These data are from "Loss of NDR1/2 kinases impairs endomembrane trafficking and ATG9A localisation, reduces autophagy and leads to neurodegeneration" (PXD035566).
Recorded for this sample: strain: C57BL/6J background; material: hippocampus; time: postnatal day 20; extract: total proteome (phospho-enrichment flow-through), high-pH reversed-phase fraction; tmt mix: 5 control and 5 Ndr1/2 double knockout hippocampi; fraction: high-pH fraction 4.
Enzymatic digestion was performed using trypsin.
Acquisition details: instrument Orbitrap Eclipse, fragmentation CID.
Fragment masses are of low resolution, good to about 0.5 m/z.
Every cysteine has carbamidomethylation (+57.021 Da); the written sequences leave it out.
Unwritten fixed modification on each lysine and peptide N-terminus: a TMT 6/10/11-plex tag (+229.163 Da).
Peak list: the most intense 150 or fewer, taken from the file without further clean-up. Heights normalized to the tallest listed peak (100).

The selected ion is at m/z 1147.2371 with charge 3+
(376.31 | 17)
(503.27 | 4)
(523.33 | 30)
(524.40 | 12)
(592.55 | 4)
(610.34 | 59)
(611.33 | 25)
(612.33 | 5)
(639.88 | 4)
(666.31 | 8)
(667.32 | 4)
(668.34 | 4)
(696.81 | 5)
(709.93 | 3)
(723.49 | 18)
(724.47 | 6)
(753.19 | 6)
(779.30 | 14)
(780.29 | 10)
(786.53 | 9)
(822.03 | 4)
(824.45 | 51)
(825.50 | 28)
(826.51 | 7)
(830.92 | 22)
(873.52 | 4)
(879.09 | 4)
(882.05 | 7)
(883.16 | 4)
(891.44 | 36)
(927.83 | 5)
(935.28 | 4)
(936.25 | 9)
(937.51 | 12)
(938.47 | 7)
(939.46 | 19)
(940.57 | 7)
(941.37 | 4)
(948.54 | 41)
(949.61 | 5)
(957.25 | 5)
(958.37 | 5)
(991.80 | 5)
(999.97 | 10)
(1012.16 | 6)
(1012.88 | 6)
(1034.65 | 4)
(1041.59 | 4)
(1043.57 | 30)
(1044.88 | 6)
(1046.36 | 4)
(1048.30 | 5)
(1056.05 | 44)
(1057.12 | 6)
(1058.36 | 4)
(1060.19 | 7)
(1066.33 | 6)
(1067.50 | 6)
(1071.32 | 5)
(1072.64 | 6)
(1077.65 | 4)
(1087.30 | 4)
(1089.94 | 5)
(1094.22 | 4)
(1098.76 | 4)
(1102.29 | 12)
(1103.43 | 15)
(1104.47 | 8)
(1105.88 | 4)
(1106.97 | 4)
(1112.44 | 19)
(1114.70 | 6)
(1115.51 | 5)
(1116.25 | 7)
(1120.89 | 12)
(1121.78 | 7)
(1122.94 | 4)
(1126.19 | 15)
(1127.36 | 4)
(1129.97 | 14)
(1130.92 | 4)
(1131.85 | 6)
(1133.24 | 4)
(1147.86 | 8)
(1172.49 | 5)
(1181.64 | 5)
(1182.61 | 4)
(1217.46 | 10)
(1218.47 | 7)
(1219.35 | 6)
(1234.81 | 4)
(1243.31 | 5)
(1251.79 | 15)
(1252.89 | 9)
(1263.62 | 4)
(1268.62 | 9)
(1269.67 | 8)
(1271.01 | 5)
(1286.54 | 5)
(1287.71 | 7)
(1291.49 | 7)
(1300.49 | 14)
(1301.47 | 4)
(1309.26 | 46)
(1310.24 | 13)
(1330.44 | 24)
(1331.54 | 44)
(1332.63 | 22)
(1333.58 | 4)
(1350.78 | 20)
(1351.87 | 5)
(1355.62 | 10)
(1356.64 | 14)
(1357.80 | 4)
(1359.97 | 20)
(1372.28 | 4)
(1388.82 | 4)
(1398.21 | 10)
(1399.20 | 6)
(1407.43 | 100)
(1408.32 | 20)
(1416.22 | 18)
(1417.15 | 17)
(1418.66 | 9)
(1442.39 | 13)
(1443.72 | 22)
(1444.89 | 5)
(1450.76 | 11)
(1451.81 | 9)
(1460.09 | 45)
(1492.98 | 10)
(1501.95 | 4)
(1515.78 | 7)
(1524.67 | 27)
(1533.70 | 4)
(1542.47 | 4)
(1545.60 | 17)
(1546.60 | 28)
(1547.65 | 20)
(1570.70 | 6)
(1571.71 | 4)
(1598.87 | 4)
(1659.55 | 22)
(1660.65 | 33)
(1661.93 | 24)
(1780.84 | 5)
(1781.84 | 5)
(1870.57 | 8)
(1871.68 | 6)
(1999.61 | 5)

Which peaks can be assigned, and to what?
[(376.31, "y1 +K"), (523.33, "y2 +F"), (610.34, "y3 +S"), (723.49, "y4 +L"), (824.45, "y5 +T"), (937.51, "y6 +I"), (1181.64, "y8 +DE"), (1268.62, "y9 +S"), (1355.62, "y10 +S"), (1570.70, "y12 +QS"), (1780.84, "y14 +PI"), (891.44, "y14^2+"), (1012.16, "y16^2+ +QN"), (1112.44, "y18^2+ +LS"), (1331.54, "y21^2+ +CYD"), (1533.70, "y24^2+ +EYL"), (503.27, "b3 +GSE"), (666.31, "b4 +Y"), (779.30, "b5 +L"), (1217.46, "b8 +CYD"), (1545.60, "b11 +LSQ"), (999.97, "b15^2+"), (1129.97, "b18^2+ +SSS"), (1460.09, "y23-H2O^2+"), (1120.89, "b18-H2O^2+"), (524.40, "y2 13C"), (611.33, "y3 13C"), (667.32, "b4 13C"), (724.47, "y4 13C"), (825.50, "y5 13C"), (938.47, "y6 13C"), (1182.61, "y8 13C"), (1218.47, "b8 13C"), (1269.67, "y9 13C"), (1571.71, "y12 13C"), (1781.84, "y14 13C")]

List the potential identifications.
GSEYLCYDLSQNPIQSSSDEITLSFK
Match confidence: firm, 99%